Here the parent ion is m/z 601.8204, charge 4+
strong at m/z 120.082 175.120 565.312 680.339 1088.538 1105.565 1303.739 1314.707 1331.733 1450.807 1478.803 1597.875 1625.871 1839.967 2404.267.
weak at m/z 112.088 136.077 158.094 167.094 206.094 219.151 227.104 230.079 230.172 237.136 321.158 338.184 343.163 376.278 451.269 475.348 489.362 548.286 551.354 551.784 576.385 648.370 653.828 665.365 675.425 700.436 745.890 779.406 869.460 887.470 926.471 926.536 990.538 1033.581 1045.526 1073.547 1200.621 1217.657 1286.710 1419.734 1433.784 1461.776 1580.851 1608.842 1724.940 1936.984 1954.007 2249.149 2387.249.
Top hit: (+229.16)-FRDEGRDILFFVDNIYR
Estimated probability: 99%
Also possible: nothing close
Modified residues: a TMT 6/10/11-plex tag on the N-terminus
Formula: C108[13C]4H167N28[15N]O30
Theoretical neutral mass: 2403.2538 Da
Mass error: -0.6 ppm
Protein's organism: Cupriavidus necator
Order not fixed by the main ion series: F1-D3, E4-R6
Fragment matches: 112.088 (immonium R-NH3), 120.082 (immonium F), 136.077 (immonium Y), 158.094 (y1-NH3), 175.120 (y1), 230.079 (DN internal), 230.172 (tag ion), 321.158 (y2-NH3), 338.184 (y2), 343.163 (DNI internal), 451.269 (y3), 548.286 (y4-NH3), 565.312 (y4), 648.370 (b3), 680.339 (y5), 779.406 (y6), 926.471 (y7), 990.538 (b6), 1073.547 (y8), 1088.538 (b7-NH3), 1105.565 (b7), 1303.739 (a9), 1314.707 (b9-NH3), 1331.733 (b9), 1450.807 (a10), 1461.776 (b10-NH3), 1478.803 (b10), 1597.875 (a11), 1608.842 (b11-NH3), 1625.871 (b11), 1724.940 (b12), 1839.967 (b13), 1936.984 (b14-NH3), 1954.007 (b14), 2404.267 (p)

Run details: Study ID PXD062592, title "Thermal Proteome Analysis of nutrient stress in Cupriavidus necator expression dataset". The sample originates from Cupriavidus necator H16. Sample conditions: strain: H16; material: cells. The proteins had been digested by trypsin. The spectra were recorded on Q Exactive. Fragment m/z values are singly charged equivalents where a charge could be assigned, and as recorded otherwise.